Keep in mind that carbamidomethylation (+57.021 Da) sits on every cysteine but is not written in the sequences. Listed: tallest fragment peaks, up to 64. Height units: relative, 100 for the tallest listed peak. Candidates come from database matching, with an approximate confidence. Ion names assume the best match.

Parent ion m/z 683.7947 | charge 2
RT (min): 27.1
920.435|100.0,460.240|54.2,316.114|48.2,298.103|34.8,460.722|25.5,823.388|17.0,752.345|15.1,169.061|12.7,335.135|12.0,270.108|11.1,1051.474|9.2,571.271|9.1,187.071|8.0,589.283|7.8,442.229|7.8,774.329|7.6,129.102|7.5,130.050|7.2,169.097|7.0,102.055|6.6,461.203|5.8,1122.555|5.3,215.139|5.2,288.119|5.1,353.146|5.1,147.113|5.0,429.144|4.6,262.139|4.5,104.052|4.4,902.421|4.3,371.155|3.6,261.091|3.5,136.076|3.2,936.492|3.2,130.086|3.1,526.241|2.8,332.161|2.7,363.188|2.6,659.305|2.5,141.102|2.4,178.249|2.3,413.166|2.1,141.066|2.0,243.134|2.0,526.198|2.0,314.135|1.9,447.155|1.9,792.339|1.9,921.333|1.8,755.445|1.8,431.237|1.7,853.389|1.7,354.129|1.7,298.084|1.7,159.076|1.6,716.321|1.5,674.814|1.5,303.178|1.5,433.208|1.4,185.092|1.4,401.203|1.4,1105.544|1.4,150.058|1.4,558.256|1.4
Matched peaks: 147.113 [y1 +K], 262.139 [y2 +D], 363.188 [y3 +T], 460.240 [y4 +P], 589.283 [y5 +E], 752.345 [y6 +Y], 823.388 [y7 +A], 920.435 [y8 +P], 460.722 [y8^2+], 1051.474 [y9 +M], 526.241 [y9^2+], 187.071 [b2 +EG], 316.114 [b3 +E], 447.155 [b4 +M], 129.102 [y1-18], 130.086 [y1-17], 442.229 [y4-18], 571.271 [y5-18], 902.421 [y8-18], 169.061 [b2-18], 298.103 [b3-18], 429.144 [b4-18], 526.198 [b5-18], 102.055 [a1], 159.076 [a2], 288.119 [a3], 141.102 [internal PA-28], 169.097 [internal PA], 261.091 [internal EM], 314.135 [internal PTD], 332.161 [internal PAY], 461.203 [internal PAYE], 558.256 [internal PAYEP], 659.305 [internal PAYEPT], 104.052 [immonium M], 136.076 [immonium Y]
Top candidate: EGEMPAYEPTDK [0.99]
Mods: none
Precursor mass error: -0.7 ppm
Matched intensity: 82%
Bond coverage: 10 of 11
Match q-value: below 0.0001
From protein: Isoleucine--tRNA ligase (ileS, A0AAD1BKA8)
Neutral mass: 1365.575 Da
Residues the ladder does not order: E1-G2

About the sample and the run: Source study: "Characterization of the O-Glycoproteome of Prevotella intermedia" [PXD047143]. Biological source: Prevotella intermedia ATCC 25611 = DSM 20706. Experimental condition: strain: ATCC 25611. enzyme=trypsin. Acquisition instrument: Orbitrap Fusion Lumos.